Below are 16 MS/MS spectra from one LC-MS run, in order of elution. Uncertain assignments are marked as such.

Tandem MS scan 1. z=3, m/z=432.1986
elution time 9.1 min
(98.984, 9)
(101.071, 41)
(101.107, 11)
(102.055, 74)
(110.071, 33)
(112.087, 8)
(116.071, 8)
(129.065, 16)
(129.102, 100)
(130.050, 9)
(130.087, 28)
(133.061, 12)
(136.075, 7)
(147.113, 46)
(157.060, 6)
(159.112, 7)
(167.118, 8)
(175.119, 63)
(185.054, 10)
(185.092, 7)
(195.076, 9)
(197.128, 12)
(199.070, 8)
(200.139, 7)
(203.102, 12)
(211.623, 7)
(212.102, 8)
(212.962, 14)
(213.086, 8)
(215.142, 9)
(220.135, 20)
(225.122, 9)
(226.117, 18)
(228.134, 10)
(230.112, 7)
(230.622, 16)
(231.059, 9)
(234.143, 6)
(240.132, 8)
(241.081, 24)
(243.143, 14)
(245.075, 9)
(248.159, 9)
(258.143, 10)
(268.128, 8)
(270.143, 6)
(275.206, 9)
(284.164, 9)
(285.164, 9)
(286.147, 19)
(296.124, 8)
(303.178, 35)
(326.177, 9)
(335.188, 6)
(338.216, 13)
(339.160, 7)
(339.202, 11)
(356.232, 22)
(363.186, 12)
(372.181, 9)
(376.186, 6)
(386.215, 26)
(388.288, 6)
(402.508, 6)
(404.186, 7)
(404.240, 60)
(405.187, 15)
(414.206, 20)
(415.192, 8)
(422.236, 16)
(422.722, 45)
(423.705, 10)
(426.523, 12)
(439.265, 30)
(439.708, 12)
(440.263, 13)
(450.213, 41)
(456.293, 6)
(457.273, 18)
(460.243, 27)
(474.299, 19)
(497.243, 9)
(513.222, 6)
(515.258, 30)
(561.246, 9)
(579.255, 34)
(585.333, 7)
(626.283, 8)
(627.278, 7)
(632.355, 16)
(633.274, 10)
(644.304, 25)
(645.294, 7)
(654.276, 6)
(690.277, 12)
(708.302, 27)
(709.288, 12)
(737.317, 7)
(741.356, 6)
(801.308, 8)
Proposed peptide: [+27.9949]-QLM[+15.9949]HSGHPSEK, probability 0.65; alternatively anything else, probability 0.35
Fragment ions: 129.102 = y1-H2O; 102.055 = imm E; 147.113 = y1; 101.071 = imm Q; 110.071 = imm H; 130.087 = y1-NH3; 460.243 = y4; 230.622 = y4++; 129.065 = a1; 363.186 = y3; 439.708 = y8++; 426.523 = precursor-NH3+++; 101.107 = imm K; 258.143 = y2-H2O; 561.246 = y10-NH3++; 270.143 = b2; 513.222 = y9++; 157.060 = b1; 741.356 = y7

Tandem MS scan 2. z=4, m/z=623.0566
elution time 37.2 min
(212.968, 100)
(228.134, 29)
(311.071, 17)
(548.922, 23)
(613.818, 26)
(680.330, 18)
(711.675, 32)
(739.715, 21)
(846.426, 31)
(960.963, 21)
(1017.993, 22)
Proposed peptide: INEPNTEQVYNHSQFENLRR picked at isotope +1, probability 0.60; alternatively anything else, probability 0.40
Fragment ions: 228.134 = b2; 1017.993 = y16++; 960.963 = y15++

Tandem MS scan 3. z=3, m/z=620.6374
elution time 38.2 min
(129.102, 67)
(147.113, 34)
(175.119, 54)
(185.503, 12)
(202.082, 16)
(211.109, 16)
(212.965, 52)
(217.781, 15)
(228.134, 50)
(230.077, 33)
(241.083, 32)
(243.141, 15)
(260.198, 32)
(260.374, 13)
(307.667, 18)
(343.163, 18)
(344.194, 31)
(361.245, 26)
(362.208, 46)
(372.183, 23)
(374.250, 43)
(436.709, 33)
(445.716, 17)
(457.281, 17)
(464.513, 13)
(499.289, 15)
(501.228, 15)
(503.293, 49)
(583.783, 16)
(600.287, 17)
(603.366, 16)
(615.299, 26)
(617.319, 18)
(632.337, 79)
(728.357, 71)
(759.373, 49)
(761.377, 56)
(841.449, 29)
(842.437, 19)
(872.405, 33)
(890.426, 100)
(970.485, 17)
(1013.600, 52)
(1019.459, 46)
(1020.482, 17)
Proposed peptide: [+27.9949]-NSLKEQLEEEEEAKR, probability 0.80; alternatively NS[+27.9949]LKEQLEEEEEAKR, probability 0.05; alternatively anything else, probability 0.15
These differ only in where the modification sits.
Fragment ions (top candidate): 890.426 = y7; 632.337 = y5; 728.357 = b6; 761.377 = y6; 175.119 = y1; 503.293 = y4; 759.373 = y12++; 1019.459 = y8; 374.250 = y3; 436.709 = y7-H2O++; 230.077 = b2; 872.405 = y7-H2O; 841.449 = b7; 615.299 = y5-NH3; 372.183 = y6-H2O++; 307.667 = y5-H2O++; 343.163 = b3; 970.485 = b8; 445.716 = y7++; 600.287 = b5; 202.082 = a2; 243.141 = y4-H2O++; 499.289 = internal-LKEQ; 501.228 = y8-H2O++

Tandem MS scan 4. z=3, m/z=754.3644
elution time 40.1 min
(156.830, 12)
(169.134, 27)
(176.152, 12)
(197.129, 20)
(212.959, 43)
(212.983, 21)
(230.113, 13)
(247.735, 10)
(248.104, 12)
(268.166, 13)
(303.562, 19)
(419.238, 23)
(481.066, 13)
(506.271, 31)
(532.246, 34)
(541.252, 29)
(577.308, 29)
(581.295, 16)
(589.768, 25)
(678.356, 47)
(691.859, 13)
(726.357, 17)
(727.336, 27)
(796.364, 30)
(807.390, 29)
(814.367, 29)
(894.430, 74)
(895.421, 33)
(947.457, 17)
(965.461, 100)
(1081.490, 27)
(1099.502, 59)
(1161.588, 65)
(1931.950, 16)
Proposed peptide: ESARPADSPTSPVASETASPFR picked at isotope +1, probability 0.90
Fragment ions: 965.461 = y9; 894.430 = y8; 1161.588 = y11; 1099.502 = b11; 678.356 = y6; 506.271 = y4; 796.364 = b8-H2O; 577.308 = y5; 814.367 = b8; 807.390 = y7; 541.252 = b11-H2O++; 727.336 = b7; 1081.490 = b11-H2O; 169.134 = internal-PV-CO; 589.768 = b12-H2O++; 419.238 = y3; 197.129 = internal-PV; 947.457 = y9-H2O; 581.295 = y11++; 268.166 = internal-PVA

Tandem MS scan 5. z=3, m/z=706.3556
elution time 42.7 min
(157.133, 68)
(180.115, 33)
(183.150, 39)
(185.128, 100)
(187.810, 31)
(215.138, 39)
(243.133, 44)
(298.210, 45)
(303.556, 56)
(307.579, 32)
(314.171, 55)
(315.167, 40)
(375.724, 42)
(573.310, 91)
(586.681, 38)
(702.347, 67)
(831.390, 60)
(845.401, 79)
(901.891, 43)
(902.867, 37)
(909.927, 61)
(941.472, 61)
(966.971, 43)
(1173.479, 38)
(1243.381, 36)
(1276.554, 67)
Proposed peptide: LALEATIKDNESEEGNGGIR picked at isotope +1, probability 0.90
Fragment ions: 185.128 = b2; 573.310 = y6; 845.401 = y16++; 157.133 = a2; 702.347 = y7; 1276.554 = y12; 909.927 = y17++; 831.390 = y8; 314.171 = internal-ALE; 298.210 = b3; 243.133 = internal-LE; 215.138 = internal-TI

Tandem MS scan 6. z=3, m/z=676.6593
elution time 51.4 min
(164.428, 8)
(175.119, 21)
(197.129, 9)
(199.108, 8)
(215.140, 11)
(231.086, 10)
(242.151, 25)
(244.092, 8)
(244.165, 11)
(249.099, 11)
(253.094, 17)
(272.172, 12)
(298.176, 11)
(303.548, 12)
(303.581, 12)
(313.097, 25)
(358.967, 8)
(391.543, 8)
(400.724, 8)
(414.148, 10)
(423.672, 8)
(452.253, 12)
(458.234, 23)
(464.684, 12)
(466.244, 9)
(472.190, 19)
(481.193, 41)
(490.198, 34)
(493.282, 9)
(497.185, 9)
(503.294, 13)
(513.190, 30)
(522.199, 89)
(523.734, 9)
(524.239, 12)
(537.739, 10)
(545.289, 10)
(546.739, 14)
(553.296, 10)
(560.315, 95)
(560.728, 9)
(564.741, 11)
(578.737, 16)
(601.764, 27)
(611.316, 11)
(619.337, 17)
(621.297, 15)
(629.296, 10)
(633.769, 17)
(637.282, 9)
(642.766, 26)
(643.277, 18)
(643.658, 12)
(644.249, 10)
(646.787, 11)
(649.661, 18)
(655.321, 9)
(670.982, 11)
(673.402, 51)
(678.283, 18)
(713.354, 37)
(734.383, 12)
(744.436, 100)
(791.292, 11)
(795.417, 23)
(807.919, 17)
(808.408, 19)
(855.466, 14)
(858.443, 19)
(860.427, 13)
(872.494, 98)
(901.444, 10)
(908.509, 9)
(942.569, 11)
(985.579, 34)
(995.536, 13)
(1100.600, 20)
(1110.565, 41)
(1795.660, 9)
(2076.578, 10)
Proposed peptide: [+27.9949]-M[+15.9949]HTTFEHDIQALGTQVR, probability 0.85; alternatively anything else, probability 0.15
Fragment ions: 744.436 = y7; 872.494 = y8; 560.315 = y5; 522.199 = b8++; 673.402 = y6; 985.579 = y9; 513.190 = b8-H2O++; 642.766 = b10++; 242.151 = internal-IQ; 313.097 = b2; 175.119 = y1; 1100.600 = y10; 858.443 = y15++; 678.283 = b11++; 807.919 = y14++; 253.094 = internal-HD; 633.769 = b10-H2O++; 619.337 = y11++; 578.737 = b9++; 855.466 = y8-NH3; 503.294 = y4; 464.684 = b7++; 670.982 = precursor-NH3+++; 249.099 = b2-CH4SO; 414.148 = b3; 644.249 = b5-H2O; 497.185 = b4-H2O

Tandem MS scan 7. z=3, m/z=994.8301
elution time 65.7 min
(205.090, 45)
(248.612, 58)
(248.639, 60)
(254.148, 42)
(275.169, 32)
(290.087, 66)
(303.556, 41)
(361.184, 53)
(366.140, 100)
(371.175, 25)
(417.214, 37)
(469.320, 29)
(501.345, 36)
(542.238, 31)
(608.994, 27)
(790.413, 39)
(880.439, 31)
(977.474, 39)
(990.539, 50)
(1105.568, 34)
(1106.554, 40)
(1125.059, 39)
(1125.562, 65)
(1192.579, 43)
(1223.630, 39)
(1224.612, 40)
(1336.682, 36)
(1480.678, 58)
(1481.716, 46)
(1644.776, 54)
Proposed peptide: IGTYTGPLQHGIVYSGGSSDTVC[+71.0371]DLLGAK picked at isotope +2, probability 0.90
Fragment ions: 1125.562 = b11; 1480.678 = y15; 990.539 = y9; 1192.579 = y11; 254.148 = b3-H2O; 790.413 = y7; 417.214 = b4-H2O; 501.345 = y5; 1105.568 = y10; 275.169 = y3

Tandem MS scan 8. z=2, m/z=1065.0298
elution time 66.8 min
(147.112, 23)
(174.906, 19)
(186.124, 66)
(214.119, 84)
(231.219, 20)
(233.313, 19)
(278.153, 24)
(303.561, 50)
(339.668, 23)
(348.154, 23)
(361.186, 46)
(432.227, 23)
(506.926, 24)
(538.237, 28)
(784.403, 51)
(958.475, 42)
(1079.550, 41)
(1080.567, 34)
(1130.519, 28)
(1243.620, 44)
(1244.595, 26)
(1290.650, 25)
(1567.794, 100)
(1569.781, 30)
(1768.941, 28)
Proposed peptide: NVFAEPQVLHNDLIMEMK picked at isotope +1, probability 0.99
Fragment ions: 1567.794 = y13; 214.119 = b2; 186.124 = a2; 784.403 = y13++; 361.186 = b3; 1243.620 = y10; 538.237 = y4; 1130.519 = y9; 278.153 = y2; 147.112 = y1; 348.154 = internal-FAE; 432.227 = b4

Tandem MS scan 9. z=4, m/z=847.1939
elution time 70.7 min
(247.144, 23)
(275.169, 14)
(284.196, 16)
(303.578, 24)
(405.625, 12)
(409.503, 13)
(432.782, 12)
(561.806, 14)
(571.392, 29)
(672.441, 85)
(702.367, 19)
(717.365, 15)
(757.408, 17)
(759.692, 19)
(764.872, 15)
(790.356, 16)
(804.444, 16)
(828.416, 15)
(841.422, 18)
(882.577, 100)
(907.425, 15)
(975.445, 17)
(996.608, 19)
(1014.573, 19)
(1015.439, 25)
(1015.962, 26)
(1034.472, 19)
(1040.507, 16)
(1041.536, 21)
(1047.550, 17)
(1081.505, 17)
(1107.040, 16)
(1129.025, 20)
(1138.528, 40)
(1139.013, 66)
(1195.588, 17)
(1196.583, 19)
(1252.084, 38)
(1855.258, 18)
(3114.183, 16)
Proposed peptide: FVSAIGGM[+15.9949]HPNKEYHETFVDINPLTGIILR picked at isotope +1, probability 0.55; alternatively anything else, probability 0.45
Fragment ions: 882.577 = y8; 672.441 = y6; 1138.528 = b20++; 1252.084 = b22++; 571.392 = y5; 247.144 = b2; 996.608 = y9; 284.196 = internal-GII; 907.425 = b16++; 432.782 = y8-H2O++

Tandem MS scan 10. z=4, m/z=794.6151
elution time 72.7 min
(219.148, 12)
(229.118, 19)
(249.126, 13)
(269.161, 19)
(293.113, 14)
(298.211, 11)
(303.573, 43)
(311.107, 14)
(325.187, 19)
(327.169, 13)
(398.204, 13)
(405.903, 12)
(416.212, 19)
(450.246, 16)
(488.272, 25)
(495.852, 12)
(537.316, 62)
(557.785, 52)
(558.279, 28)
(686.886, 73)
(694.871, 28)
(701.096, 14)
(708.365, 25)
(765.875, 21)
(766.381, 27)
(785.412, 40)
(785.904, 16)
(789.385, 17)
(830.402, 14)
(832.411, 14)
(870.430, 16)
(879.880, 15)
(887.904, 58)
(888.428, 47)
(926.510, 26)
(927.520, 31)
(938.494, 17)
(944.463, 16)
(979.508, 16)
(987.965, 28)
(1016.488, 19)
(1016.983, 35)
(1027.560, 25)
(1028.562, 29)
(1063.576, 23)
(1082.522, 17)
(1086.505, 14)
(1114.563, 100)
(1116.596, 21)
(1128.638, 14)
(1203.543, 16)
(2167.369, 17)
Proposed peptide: STYEEFVEGTGSLDEDTSLPEGLKDWNR picked at isotope +1, probability 0.90
Fragment ions: 1114.563 = y9; 887.904 = y15++; 557.785 = y9++; 1016.983 = y18++ isotope; 987.965 = y17++; 766.381 = y13++ isotope; 708.365 = y12++; 765.875 = y13++; 1016.488 = y18++; 944.463 = y16++; 830.402 = y14++; 1086.505 = y20-H2O++

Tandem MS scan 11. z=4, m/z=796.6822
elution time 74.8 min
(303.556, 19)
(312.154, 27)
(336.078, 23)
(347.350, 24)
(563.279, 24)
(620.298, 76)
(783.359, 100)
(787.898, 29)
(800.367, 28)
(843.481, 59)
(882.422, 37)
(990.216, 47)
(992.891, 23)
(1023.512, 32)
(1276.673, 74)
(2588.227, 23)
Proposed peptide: QSPVDIDTKAVVQDPALKPLALVYGEATSR picked at isotope +2, probability 0.50; alternatively anything else, probability 0.50
Fragment ions: 783.359 = y7; 620.298 = y6; 1276.673 = y12; 843.481 = y16++; 882.422 = y8; 312.154 = internal-PVD; 563.279 = y5

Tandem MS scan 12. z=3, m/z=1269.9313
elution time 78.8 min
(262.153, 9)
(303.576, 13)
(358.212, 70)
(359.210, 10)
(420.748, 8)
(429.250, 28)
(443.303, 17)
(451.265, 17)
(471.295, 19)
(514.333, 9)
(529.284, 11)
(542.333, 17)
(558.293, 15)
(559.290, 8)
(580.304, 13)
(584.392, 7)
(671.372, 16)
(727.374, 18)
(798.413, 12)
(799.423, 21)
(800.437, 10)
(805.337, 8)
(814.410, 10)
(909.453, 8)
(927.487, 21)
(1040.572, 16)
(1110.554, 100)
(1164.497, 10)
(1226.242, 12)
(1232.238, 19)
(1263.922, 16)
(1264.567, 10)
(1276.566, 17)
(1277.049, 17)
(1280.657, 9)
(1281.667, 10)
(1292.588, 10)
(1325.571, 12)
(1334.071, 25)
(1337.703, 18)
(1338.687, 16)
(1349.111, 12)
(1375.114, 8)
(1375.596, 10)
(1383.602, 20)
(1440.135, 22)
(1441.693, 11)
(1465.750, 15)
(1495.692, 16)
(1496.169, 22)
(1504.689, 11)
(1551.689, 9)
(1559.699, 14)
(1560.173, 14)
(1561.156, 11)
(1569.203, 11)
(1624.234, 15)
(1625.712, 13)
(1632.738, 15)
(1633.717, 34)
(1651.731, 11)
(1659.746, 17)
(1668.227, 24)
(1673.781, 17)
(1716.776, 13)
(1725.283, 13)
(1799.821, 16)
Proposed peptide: LPFLAEQQLVDCAQNFNNHGCQGGLPSQAFEYIR, probability 0.90
Fragment ions: 1110.554 = y9; 358.212 = b3; 1633.717 = y29++; 429.250 = internal-PFLA; 1496.169 = y27-H2O++; 927.487 = b8; 799.423 = b7; 1232.238 = y33+++; 471.295 = b4; 1337.703 = y12; 727.374 = y5; 443.303 = a4; 451.265 = y3; 542.333 = b5; 1040.572 = b9; 671.372 = b6; 1263.922 = precursor-H2O+++; 1465.750 = y13; 558.293 = internal-PFLAE; 580.304 = y4; 1716.776 = y31-H2O++; 798.413 = y6; 1569.203 = y28++; 1281.667 = y11 isotope; 1375.596 = y25-H2O++; 1264.567 = b23++; 1280.657 = y11; 514.333 = a5; 909.453 = y7-NH3

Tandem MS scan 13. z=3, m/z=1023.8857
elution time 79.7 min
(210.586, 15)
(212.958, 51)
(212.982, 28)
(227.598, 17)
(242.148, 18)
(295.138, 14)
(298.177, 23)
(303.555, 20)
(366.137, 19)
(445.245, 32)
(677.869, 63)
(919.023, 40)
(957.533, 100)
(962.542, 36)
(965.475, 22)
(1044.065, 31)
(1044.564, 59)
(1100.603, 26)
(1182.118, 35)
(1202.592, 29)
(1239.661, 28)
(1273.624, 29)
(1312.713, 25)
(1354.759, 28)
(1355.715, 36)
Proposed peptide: SPIFFNYLYSPVEIEALKPNVNVSSLK picked at isotope +1, probability 0.85; alternatively SPIFFN[+0.9840]YLYSPVEIEALKPNVNVSSLK, probability 0.05
Deamidation and a 13C precursor both add about 1 Da.
Fragment ions (top candidate): 957.533 = y9; 1044.564 = y19++ isotope; 919.023 = y17++; 962.542 = y18++; 445.245 = b4; 1044.065 = y19++; 1100.603 = y20++; 1312.713 = y23++; 298.177 = b3; 965.475 = b8-NH3

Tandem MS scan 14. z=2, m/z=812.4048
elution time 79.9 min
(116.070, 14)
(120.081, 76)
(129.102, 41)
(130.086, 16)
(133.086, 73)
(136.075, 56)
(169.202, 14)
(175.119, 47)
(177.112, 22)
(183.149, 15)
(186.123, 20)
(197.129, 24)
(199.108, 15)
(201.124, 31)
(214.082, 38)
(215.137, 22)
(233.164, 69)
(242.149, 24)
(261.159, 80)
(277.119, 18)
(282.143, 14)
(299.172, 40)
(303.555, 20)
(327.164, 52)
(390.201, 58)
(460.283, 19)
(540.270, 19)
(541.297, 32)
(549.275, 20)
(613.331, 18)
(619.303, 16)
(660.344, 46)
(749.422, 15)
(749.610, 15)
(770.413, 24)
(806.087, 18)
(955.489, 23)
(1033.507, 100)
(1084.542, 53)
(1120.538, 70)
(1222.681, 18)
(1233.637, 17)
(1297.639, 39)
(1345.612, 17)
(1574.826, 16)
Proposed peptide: [+27.9949]-ANINVENAFYTLAR, probability 0.90
Fragment ions: 120.081 = imm F; 136.075 = imm Y; 1084.542 = y9; 327.164 = b3; 175.119 = y1; 299.172 = a3; 1297.639 = y11; 214.082 = b2; 770.413 = y6; 955.489 = y8; 460.283 = y4; 540.270 = b5

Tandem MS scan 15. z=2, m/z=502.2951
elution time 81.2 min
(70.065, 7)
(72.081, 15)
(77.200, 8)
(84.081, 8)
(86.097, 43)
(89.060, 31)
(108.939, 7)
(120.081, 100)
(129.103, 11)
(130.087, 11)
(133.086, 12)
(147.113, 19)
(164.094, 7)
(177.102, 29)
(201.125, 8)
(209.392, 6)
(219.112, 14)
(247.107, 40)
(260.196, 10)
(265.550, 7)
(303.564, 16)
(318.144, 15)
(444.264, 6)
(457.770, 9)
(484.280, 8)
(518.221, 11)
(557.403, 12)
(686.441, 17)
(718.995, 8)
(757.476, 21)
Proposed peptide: [+27.9949]-AFAEALLLK, probability 0.85; alternatively anything else, probability 0.15
Fragment ions: 120.081 = imm F; 86.097 = imm L/I; 247.107 = b2; 757.476 = y7; 147.113 = y1; 686.441 = y6; 318.144 = b3; 219.112 = a2; 557.403 = y5; 129.103 = y1-H2O; 130.087 = y1-NH3; 518.221 = b5; 260.196 = y2; 84.081 = imm K-NH3; 444.264 = y8-NH3++

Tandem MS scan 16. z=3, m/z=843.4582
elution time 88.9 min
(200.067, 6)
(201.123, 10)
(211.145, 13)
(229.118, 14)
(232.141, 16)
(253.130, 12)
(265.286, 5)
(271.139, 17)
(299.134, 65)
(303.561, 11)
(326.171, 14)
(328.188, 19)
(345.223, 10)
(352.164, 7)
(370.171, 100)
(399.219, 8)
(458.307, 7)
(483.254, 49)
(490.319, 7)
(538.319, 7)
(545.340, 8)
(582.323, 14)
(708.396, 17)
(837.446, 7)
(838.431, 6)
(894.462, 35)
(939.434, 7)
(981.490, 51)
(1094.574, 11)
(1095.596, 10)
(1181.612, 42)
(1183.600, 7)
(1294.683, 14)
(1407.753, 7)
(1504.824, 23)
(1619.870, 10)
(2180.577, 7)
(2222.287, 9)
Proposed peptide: [+27.9949]-NGVAIVDIVDPLISLSGEYSIIGR, probability 0.90
Fragment ions: 370.171 = b4; 299.134 = b3; 981.490 = y9; 483.254 = b5; 1181.612 = y11; 894.462 = y8; 1504.824 = y14; 328.188 = internal-IVD; 271.139 = a3; 708.396 = y6; 232.141 = y2; 229.118 = internal-DI; 326.171 = internal-DPL; 582.323 = b6; 1294.683 = y12; 211.145 = internal-PL; 1094.574 = y10; 345.223 = y3; 201.123 = internal-IS; 1619.870 = y15; 545.340 = y5; 837.446 = y7; 352.164 = b4-H2O; 458.307 = y4; 200.067 = b2

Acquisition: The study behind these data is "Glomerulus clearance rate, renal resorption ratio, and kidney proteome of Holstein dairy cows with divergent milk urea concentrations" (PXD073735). The sample derives from Bos taurus. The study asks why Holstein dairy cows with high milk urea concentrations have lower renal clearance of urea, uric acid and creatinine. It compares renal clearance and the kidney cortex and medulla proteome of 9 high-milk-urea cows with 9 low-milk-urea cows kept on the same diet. Recorded for this sample: strain: German Holstein; material: kidney cortex and medulla; medium: total mixed ration, 15% crude protein. The proteins were cleaved with trypsin. Data acquired on Q Exactive HF.